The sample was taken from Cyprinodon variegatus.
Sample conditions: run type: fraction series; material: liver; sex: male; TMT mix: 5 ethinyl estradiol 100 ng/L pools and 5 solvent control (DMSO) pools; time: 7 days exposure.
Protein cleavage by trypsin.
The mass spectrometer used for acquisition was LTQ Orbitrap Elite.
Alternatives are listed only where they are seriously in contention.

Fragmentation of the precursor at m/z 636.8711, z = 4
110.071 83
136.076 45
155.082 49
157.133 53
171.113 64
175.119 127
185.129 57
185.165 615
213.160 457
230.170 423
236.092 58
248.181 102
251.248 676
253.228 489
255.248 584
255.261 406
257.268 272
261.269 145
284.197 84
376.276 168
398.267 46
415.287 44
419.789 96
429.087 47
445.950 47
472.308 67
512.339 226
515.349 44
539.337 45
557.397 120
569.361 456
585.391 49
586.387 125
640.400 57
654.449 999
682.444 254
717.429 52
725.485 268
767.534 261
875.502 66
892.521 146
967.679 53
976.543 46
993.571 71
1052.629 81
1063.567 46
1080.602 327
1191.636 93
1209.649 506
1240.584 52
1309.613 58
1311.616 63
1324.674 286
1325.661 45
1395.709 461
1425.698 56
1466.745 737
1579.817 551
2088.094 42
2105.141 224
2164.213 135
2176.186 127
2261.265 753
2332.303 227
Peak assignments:
| m/z | ion |
|---|---|
| 155.082 | internal PG |
| 157.133 | internal LA-CO |
| 171.113 | internal VA |
| 175.119 | y1 |
| 185.129 | internal LA |
| 185.165 | a2 |
| 213.160 | b2 |
| 230.170 | whole tag |
| 284.197 | b3 |
| 398.267 | b6++ |
| 415.287 | internal GK[+229.1629] |
| 472.308 | internal GK[+229.1629]G |
| 512.339 | internal PGK[+229.1629] |
| 515.349 | y2-NH3 |
| 569.361 | internal PGK[+229.1629]G |
| 585.391 | internal GK[+229.1629]GI |
| 586.387 | y3-NH3 |
| 682.444 | internal PGK[+229.1629]GI |
| 717.429 | y4-NH3 |
| 875.502 | y6-NH3 |
| 892.521 | y6 |
| 976.543 | y7-NH3 |
| 993.571 | y7 |
| 1063.567 | y8-NH3 |
| 1080.602 | y8 |
| 1191.636 | y9-H2O |
| 1209.649 | y9 |
| 1324.674 | y10 |
| 1395.709 | y11 |
| 1466.745 | y12 |
| 1579.817 | y13 |
| 2164.213 | y17 |
| 2261.265 | y18 |
| 2332.303 | y19 |
Proposed sequence: IVAPGK[+229.1629]GILAADESTGTMAK[+229.1629]R
Reliability: near certain
Other candidates: nothing close
Formula: C105[13C]8H196N28[15N]2O33S; Monoisotopic mass: 2543.4511 Da; Precursor error: +1.7 ppm; Share of listed intensity explained: 57%; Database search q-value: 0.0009; Observed mass: 2543.455 Da; Order not shown by the fragments: I1-V2, G5-K6, G7-I8, G16-K20